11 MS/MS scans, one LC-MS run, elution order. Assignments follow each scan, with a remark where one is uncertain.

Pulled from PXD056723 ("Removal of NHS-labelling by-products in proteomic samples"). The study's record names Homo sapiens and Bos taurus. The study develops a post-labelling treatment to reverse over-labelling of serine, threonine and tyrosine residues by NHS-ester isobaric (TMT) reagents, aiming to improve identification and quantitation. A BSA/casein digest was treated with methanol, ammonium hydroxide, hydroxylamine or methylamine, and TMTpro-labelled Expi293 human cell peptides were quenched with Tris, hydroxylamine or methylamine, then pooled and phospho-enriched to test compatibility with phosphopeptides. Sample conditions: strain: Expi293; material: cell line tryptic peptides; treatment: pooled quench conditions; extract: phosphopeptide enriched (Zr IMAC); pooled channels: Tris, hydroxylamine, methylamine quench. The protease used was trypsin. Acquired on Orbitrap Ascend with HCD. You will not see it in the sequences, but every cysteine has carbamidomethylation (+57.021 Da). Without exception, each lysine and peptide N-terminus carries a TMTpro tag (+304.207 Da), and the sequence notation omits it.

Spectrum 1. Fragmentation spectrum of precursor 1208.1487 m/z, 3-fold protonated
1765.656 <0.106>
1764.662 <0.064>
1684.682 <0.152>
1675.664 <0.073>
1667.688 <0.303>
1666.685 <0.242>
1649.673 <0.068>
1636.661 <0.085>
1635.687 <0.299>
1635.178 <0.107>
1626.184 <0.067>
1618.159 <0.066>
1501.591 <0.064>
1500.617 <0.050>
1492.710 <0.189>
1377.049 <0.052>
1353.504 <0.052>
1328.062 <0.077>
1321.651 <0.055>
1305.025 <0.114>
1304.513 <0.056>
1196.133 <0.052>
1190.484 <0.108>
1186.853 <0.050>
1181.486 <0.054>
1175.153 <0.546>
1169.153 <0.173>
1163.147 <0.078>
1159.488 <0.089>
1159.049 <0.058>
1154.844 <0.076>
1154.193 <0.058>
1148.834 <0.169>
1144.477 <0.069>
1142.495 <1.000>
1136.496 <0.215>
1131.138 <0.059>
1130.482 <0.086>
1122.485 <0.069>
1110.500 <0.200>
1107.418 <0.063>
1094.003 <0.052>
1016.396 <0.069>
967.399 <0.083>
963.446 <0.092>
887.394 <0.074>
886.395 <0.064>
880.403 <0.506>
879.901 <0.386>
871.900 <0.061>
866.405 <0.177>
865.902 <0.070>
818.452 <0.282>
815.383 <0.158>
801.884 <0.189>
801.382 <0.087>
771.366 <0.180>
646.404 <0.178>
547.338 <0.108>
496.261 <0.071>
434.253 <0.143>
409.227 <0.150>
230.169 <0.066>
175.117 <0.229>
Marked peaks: 175.117 is y1 +R; 409.227 is y3 +PH; 496.261 is y4 +S; 771.366 is y7 +TSS; 886.395 is y8 +D; 1144.477 is y10 +EE; 434.253 is b1 +E; 547.338 is b2 +L; 646.404 is b3 +V; 818.452 is b5 +GD; 1492.710 is b12; 815.383 is b13^2 +H; 879.901 is b14^2 +E; 1500.617 is y14-H3PO4; 1764.662 is y16-H3PO4; 880.403 is b14^2 13C; 887.394 is y8 13C; 1765.656 is y16-H3PO4 13C
Sequence: ELVGDTGSQEGDHEPS[Phospho]GS[Phospho]ETEEDTSSSPHR isolated at M+2, 45%; else ELVGDTGSQEGDHEPS[Phospho]GSET[Phospho]EEDTSSSPHR isolated at M+2, 30%; else ELVGDTGSQEGDHEPSGS[Phospho]ET[Phospho]EEDTSSSPHR isolated at M+2, 10%; else none of these, 15%
Localization is not certain.

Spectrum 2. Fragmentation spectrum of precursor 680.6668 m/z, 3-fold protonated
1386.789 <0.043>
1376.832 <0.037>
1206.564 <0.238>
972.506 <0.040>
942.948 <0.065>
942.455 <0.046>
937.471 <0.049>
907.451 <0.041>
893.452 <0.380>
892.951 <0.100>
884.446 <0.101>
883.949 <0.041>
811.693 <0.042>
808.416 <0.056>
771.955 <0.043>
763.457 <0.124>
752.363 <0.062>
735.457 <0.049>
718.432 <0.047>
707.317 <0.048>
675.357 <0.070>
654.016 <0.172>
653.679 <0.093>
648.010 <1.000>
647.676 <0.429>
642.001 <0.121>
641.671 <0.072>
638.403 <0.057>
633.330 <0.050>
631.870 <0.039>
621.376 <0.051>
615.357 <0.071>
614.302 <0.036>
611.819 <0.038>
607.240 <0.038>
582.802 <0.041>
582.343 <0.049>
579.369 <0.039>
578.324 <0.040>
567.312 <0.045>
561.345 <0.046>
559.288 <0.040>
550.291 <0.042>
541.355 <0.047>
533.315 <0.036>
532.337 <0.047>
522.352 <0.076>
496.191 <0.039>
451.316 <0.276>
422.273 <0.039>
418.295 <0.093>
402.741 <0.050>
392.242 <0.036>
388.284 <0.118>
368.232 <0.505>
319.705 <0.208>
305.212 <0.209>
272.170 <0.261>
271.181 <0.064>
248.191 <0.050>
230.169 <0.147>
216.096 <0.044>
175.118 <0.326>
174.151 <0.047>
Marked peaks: 175.118 is y1 +R; 541.355 is y4 +PIR; 271.181 is y4^2; 638.403 is y5 +P; 319.705 is y5^2; 735.457 is y6 +P; 368.232 is y6^2; 418.295 is b1 +I; 578.324 is b2 +C; 808.416 is b4 +TE; 621.376 is y5-NH3; 718.432 is y6-NH3; 884.446 is y7-H2O; 402.741 is y7-H3PO4^2; 567.312 is y10-H3PO4^2; 1206.564 is b8-H3PO4; 883.949 is b13-H3PO4^2; 647.676 is prec-H3PO4^3; 561.345 is int(PPPIR); 305.212 is intact tag; 648.010 is prec-H3PO4^3 13C
Sequence: ICTEQSNS[Phospho]PPPIRR isolated at M+1, 90%
Stretches of unproven order: T3-E4, Q5-S8, P11-R13

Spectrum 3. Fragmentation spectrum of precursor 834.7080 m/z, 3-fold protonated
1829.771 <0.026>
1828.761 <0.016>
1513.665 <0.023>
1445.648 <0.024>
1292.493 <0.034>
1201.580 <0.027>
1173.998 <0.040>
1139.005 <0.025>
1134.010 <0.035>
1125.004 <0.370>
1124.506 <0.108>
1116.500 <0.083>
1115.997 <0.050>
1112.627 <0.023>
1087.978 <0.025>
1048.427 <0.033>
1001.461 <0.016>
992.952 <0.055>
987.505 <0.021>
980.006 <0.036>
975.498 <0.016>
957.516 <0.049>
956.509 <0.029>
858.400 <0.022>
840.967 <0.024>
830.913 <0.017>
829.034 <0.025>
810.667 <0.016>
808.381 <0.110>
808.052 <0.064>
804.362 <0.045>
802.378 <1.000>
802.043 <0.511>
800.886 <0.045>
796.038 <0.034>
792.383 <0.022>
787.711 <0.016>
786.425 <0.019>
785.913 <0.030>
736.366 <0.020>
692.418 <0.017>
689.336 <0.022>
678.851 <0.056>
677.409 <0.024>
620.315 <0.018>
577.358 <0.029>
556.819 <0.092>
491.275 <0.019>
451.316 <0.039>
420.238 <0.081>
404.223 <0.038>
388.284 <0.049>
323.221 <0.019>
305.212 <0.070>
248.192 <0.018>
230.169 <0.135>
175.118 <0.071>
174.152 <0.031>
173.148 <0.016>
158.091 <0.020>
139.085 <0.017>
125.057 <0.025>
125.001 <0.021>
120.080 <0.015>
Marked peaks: 175.118 is y1 +R; 404.223 is y3 +QT; 1112.627 is y6 +FKE; 556.819 is y6^2; 678.851 is y8^2 +ED; 736.366 is y9^2 +D; 800.886 is y10^2 +E; 858.400 is y11^2 +D; 420.238 is b1 +D; 491.275 is b2 +A; 620.315 is b3 +E; 158.091 is y1-NH3; 992.952 is y14-H3PO4^2; 689.336 is b4-H3PO4; 804.362 is b5-H3PO4; 1048.427 is b7-H3PO4; 1292.493 is b9-H3PO4; 802.043 is prec-H3PO4^3; 829.034 is prec-NH3^3; 120.080 is imm. F; 305.212 is intact tag; 802.378 is prec-H3PO4^3 13C
Sequence: DAES[Phospho]DEDEDFKEQTR, 99%
Error: -2.8 ppm | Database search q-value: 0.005 | Stretches of unproven order: E8-D9, F10-E12, Q13-T14

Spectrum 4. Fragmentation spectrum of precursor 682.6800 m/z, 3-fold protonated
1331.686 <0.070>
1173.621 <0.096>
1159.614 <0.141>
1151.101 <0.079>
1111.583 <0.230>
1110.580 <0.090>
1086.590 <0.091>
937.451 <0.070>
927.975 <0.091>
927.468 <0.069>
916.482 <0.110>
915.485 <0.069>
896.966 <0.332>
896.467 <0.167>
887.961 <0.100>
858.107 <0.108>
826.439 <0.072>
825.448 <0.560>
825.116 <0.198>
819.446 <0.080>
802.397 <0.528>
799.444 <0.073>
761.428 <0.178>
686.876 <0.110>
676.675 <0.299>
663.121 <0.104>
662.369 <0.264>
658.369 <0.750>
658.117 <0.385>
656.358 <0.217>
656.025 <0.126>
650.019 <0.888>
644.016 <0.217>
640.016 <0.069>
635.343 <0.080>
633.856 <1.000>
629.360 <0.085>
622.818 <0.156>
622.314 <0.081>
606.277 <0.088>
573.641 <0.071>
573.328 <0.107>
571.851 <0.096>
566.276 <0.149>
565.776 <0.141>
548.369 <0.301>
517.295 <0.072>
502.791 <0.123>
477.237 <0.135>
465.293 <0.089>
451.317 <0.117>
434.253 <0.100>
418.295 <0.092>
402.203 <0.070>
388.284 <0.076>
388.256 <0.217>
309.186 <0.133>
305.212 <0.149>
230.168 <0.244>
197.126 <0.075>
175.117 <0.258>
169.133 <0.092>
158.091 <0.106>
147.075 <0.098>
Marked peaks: 175.117 is y1 +R; 477.237 is y4 +QSS; 606.277 is y5 +E; 802.397 is y7 +PV; 915.485 is y8 +L; 565.776 is b8^2; 622.314 is b9^2 +L; 158.091 is y1-NH3; 309.186 is b3-H3PO4^2; 573.328 is b9-H3PO4^2; 676.675 is prec-NH3^3; 305.212 is intact tag; 566.276 is b8^2 13C; 622.818 is b9^2 13C; 916.482 is y8 13C
Sequence: RSS[Phospho]GTSGLLPVEQSSR isolated at M+1, 50%; else RS[Phospho]SGTSGLLPVEQSSR isolated at M+1, 20%; else RSSGTS[Phospho]GLLPVEQSSR isolated at M+1, 10%; else none of these, 20%
Localization is not certain.

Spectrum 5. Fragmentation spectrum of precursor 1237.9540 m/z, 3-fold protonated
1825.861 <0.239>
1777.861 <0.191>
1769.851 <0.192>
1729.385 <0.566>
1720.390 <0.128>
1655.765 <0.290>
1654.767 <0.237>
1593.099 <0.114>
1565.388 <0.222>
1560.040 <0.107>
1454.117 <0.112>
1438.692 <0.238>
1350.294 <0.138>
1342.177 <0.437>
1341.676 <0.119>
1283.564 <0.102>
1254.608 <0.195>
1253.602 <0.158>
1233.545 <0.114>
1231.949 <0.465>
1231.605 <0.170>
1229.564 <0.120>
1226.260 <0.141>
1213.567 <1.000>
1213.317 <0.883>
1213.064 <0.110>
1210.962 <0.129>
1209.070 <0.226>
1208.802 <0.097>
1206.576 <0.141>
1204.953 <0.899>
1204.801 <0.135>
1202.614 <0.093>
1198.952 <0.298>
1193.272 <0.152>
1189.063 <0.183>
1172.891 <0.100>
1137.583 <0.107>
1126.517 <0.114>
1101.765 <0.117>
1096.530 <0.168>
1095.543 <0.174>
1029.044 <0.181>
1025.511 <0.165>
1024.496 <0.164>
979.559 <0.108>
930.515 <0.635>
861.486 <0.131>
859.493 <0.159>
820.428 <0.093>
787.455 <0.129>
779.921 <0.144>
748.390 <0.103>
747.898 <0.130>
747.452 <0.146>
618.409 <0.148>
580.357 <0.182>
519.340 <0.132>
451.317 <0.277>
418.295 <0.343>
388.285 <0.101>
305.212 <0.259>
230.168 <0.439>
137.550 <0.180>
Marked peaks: 451.317 is y1 +K; 580.357 is y2 +E; 1024.496 is y6; 1095.543 is y7 +A; 1253.602 is y9 +GT; 1438.692 is y11 +GQ; 1654.767 is y13 +SE; 1341.676 is y20^2; 418.295 is b1 +L; 519.340 is b2 +T; 618.409 is b3 +V; 747.452 is b4 +E; 861.486 is b5 +N; 820.428 is y4-H2O; 930.515 is b6-H3PO4; 979.559 is b13-H3PO4^2; 1231.605 is prec-NH3^3; 787.455 is int(PKQE); 305.212 is intact tag; 1231.949 is prec-NH3^3 13C; 1254.608 is y9 13C; 1342.177 is y20^2 13C; 1655.765 is y13 13C
Sequence: LTVENS[Phospho]PKQEAGISEGQGTAGEEEEK isolated at M+2, 99%
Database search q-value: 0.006 | Stretches of unproven order: P7-I13, S14-E15, G16-Q17, G18-T19, G21-E24

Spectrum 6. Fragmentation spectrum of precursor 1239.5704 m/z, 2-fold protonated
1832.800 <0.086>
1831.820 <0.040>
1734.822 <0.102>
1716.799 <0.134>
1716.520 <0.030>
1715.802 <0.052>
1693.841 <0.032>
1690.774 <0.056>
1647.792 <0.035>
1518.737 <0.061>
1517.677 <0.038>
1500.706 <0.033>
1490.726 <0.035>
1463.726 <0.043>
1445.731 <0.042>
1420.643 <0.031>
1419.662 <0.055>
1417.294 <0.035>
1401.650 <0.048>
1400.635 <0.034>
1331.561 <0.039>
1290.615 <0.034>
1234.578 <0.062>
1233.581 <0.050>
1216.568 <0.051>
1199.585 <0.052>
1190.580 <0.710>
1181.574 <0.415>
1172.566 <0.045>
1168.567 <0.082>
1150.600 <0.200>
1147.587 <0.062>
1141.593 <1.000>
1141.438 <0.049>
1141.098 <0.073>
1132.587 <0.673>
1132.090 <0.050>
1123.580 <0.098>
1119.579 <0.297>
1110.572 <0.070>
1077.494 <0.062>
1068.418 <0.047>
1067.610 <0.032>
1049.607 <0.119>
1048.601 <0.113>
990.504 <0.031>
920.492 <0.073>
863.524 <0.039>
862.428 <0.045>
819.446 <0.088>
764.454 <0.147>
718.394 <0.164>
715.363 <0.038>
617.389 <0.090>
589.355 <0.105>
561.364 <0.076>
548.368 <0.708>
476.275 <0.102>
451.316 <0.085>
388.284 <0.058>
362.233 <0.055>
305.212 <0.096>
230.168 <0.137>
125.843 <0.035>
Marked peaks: 451.316 is y1 +K; 548.368 is y2 +P; 715.363 is y3 +S[Phospho]; 862.428 is y4 +F; 362.233 is b1 +G; 476.275 is b2 +N; 589.355 is b3 +I; 718.394 is b4 +E; 819.446 is b5 +T; 920.492 is b6 +T; 1331.561 is b9 +S[Phospho]ED; 617.389 is y3-H3PO4; 764.454 is y4-H3PO4; 863.524 is y5-H3PO4; 1048.601 is y7-H3PO4; 1233.581 is b9-H3PO4; 1290.615 is b10-H3PO4; 561.364 is a3; 305.212 is intact tag; 1049.607 is y7-H3PO4 13C; 1234.578 is b9-H3PO4 13C
Sequence: GNIETTS[Phospho]EDGQVFS[Phospho]PK isolated at M+1, 95%
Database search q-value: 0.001 | Stretches of unproven order: S7-D9, G10-V12

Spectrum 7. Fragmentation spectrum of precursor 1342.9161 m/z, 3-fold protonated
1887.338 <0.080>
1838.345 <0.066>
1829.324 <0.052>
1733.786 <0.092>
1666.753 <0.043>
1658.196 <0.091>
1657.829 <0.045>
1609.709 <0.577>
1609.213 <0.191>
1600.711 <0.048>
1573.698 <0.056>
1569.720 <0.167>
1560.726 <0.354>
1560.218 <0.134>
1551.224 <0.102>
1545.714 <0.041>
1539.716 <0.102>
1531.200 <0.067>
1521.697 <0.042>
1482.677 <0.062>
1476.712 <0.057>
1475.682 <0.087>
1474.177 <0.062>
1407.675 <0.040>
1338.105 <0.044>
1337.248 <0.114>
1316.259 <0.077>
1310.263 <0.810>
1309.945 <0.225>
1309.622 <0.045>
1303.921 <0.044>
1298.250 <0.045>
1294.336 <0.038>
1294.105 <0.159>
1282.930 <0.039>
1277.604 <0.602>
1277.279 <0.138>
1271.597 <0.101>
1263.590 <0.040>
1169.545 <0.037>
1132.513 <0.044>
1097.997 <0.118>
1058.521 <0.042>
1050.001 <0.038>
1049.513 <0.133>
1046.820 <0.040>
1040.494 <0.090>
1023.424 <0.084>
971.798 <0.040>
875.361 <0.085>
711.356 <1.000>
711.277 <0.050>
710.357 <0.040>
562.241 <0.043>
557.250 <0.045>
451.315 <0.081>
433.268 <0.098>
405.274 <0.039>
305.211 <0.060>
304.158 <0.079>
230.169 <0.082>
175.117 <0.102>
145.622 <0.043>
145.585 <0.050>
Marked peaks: 175.117 is y1 +R; 304.158 is y2 +E; 562.241 is y4 +EE; 875.361 is y7 +PSE; 1097.997 is y18^2; 1658.196 is y28^2; 433.268 is b1 +Q; 711.356 is b3 +YD; 1475.682 is y13-H3PO4; 1132.513 is y19-H3PO4^2; 1609.213 is y28-H3PO4^2; 1733.786 is b13-H3PO4; 405.274 is a1; 305.211 is intact tag; 1609.709 is y28-H3PO4^2 13C
Sequence: QYDPPAESQQSES[Phospho]PPRRDSLAS[Phospho]LFPSEEEER isolated at M+1, 45%; else QYDPPAESQQSES[Phospho]PPRRDS[Phospho]LASLFPSEEEER isolated at M+1, 30%; else QYDPPAES[Phospho]QQSESPPRRDSLAS[Phospho]LFPSEEEER isolated at M+1, 5%; else none of these, 20%
Localization is not certain.

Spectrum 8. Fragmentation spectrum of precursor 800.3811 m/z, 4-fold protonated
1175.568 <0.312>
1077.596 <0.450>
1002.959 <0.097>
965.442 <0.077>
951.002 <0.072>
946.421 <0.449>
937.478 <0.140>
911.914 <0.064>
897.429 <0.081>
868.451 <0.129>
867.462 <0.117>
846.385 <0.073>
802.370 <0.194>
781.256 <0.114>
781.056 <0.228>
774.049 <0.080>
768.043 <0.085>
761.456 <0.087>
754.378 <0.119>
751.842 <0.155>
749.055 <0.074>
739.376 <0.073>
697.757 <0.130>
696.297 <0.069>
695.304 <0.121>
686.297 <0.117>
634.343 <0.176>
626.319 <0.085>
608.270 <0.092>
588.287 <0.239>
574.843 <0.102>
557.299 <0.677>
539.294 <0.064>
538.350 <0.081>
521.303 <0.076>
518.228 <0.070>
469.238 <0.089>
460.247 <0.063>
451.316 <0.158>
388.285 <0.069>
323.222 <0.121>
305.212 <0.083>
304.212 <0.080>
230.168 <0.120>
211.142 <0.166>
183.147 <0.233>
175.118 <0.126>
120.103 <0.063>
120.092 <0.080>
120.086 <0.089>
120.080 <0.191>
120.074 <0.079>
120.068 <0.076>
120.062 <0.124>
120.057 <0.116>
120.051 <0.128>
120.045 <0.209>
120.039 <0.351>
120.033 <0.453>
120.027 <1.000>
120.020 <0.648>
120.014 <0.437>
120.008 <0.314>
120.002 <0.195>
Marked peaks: 175.118 is y1 +R; 460.247 is y4 +PST; 557.299 is y5 +P; 965.442 is y8 +LQS[Phospho]; 1175.568 is y10 +PL; 588.287 is y10^2; 634.343 is b3 +NSQ; 868.451 is b5 +PH; 518.228 is b6^2 +S[Phospho]; 911.914 is b15^2; 539.294 is y5-H2O; 626.319 is y6-H3PO4; 754.378 is y7-H3PO4; 867.462 is y8-H3PO4; 1077.596 is y10-H3PO4; 937.478 is b6-H3PO4; 469.238 is b6-H3PO4^2; 608.270 is b8-H2O^2; 695.304 is b10-H2O^2; 751.842 is b11-H2O^2; 802.370 is b12-H2O^2; 946.421 is b16-H2O^2; 1002.959 is b17-H2O^2; 305.212 is intact tag
Sequence: NSQPHS[Phospho]PTSSLTSGGSLPLLQS[Phospho]PPSTR isolated at M+1, 90%
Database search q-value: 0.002 | Stretches of unproven order: N1-Q3, P4-H5, P7-G15, S16-L17, P18-L19, L20-S22, P24-T26

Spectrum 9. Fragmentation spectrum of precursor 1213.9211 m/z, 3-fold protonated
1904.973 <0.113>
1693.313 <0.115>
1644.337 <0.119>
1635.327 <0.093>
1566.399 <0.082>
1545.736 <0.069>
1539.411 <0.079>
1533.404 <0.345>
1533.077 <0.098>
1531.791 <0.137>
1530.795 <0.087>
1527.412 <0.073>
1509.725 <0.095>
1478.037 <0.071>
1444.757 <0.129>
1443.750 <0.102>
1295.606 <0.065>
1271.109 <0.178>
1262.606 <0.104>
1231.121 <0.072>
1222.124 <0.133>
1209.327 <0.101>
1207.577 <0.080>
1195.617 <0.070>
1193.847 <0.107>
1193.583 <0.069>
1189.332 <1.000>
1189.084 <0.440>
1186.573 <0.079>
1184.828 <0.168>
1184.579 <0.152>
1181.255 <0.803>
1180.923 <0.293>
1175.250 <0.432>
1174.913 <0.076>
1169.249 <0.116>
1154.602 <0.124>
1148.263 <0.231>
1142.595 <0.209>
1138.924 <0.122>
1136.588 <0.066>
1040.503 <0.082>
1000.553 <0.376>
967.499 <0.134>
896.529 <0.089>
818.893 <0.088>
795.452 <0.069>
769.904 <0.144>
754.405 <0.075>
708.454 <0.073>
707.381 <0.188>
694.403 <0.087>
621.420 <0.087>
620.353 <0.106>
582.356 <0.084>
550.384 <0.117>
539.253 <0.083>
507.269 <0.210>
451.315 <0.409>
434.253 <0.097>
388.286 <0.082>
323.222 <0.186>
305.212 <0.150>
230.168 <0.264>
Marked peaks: 451.315 is y1 +K; 550.384 is y2 +V; 621.420 is y3 +A; 708.454 is y4 +S; 896.529 is y6 +ST; 1443.750 is y11; 1530.795 is y12 +S; 507.269 is b2 +SD; 620.353 is b3 +I; 707.381 is b4 +S; 1000.553 is b7-H3PO4; 818.893 is b12-H3PO4^2; 1207.577 is prec-NH3^3; 305.212 is intact tag; 1444.757 is y11 13C; 1531.791 is y12 13C
Sequence: SDISPLT[Phospho]PRESS[Phospho]PLYSPTFSDSTSAVK isolated at M+2, 75%; else SDISPLT[Phospho]PRES[Phospho]SPLYSPTFSDSTSAVK isolated at M+2, 15%
Localization is not certain.

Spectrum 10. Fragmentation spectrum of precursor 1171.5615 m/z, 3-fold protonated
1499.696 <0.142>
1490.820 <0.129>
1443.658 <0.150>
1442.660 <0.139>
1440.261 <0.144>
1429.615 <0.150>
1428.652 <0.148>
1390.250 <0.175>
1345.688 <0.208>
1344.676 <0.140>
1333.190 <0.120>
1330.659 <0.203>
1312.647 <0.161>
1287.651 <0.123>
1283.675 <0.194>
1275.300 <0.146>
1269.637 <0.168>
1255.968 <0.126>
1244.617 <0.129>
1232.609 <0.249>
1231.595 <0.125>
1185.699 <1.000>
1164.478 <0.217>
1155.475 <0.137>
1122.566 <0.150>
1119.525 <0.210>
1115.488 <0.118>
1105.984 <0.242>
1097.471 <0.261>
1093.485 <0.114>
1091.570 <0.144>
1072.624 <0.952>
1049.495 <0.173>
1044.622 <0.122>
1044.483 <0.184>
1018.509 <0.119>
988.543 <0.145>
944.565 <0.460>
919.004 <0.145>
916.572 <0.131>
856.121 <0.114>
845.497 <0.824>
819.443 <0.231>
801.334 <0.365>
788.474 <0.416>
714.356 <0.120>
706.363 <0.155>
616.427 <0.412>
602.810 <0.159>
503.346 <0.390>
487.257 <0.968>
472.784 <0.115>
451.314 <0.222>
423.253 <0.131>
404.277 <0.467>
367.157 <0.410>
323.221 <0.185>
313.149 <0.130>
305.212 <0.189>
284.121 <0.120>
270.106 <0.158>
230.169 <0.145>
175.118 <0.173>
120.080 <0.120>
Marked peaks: 175.118 is y1 +R; 487.257 is y5; 1428.652 is y14; 404.277 is b1 +V; 503.346 is b2 +V; 616.427 is b3 +L; 788.474 is b5 +GD; 845.497 is b6 +G; 944.565 is b7 +V; 1072.624 is b8 +Q; 1185.699 is b9 +L; 1018.509 is y10-H3PO4; 1330.659 is y14-H3PO4; 1155.475 is y22-NH3^2; 916.572 is a7; 1044.622 is a8; 270.106 is int(PGD); 313.149 is int(PGGT); 367.157 is int(PPGD); 120.080 is imm. F; 305.212 is intact tag
Sequence: VVLGDGVQLPPGDYSTT[Phospho]PGGTLFS[Phospho]TTPGGTR isolated at M+1, 20%; else VVLGDGVQLPPGDYSTT[Phospho]PGGTLFSTT[Phospho]PGGTR isolated at M+1, 15%; else VVLGDGVQLPPGDYS[Phospho]TTPGGTLFS[Phospho]TTPGGTR isolated at M+1, 10%; else VVLGDGVQLPPGDYS[Phospho]TTPGGTLFSTT[Phospho]PGGTR isolated at M+1, 5%; else none of these, 50%
Localization is not certain.

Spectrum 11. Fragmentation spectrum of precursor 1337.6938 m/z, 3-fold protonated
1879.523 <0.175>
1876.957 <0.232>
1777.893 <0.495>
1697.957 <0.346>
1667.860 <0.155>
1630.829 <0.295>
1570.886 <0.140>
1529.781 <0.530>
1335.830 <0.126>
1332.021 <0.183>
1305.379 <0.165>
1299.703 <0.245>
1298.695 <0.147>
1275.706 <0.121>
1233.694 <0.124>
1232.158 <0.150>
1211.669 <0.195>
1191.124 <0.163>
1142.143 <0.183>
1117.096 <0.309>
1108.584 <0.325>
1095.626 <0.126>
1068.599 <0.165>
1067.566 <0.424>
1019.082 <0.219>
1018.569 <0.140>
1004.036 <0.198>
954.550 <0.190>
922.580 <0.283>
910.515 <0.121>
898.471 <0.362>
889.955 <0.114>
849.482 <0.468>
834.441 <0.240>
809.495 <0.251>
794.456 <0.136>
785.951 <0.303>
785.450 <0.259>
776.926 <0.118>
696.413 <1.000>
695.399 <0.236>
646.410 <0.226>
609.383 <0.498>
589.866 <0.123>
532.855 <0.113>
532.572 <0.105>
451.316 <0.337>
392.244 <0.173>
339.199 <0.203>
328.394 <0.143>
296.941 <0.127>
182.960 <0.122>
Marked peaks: 451.316 is y1 +K; 609.383 is y3 +GT; 696.413 is y4 +S; 809.495 is y5 +I; 922.580 is y6 +L; 1211.669 is y9 +SSD; 1298.695 is y10 +S; 1529.781 is y13 +GSS; 1630.829 is y14 +T; 1777.893 is y15 +F; 1876.957 is y16 +V; 392.244 is b1 +S; 695.399 is b7^2; 776.926 is b8^2 +Y; 1667.860 is b9 +D; 834.441 is b9^2; 898.471 is b10^2 +Q; 1067.566 is b13^2 +PLQ; 1117.096 is b14^2 +V; 589.866 is b6-H3PO4^2; 646.410 is b7-H3PO4^2; 785.450 is b9-H3PO4^2; 1697.957 is b10-H3PO4; 849.482 is b10-H3PO4^2; 889.955 is b10-NH3^2; 954.550 is b12-H3PO4^2; 1018.569 is b13-H3PO4^2; 1108.584 is b14-NH3^2; 1232.158 is b16-H2O^2; 339.199 is int(QPL); 785.951 is b9-H3PO4^2 13C; 1299.703 is y10 13C
Sequence: SKS[Phospho]ATLLYDQPLQVFTGSSSSSDLISGTK isolated at M+1, 40%; else S[Phospho]KSATLLYDQPLQVFTGSSSSSDLISGTK isolated at M+1, 35%; else SKSAT[Phospho]LLYDQPLQVFTGSSSSSDLISGTK isolated at M+1, 25%
Localization is not certain.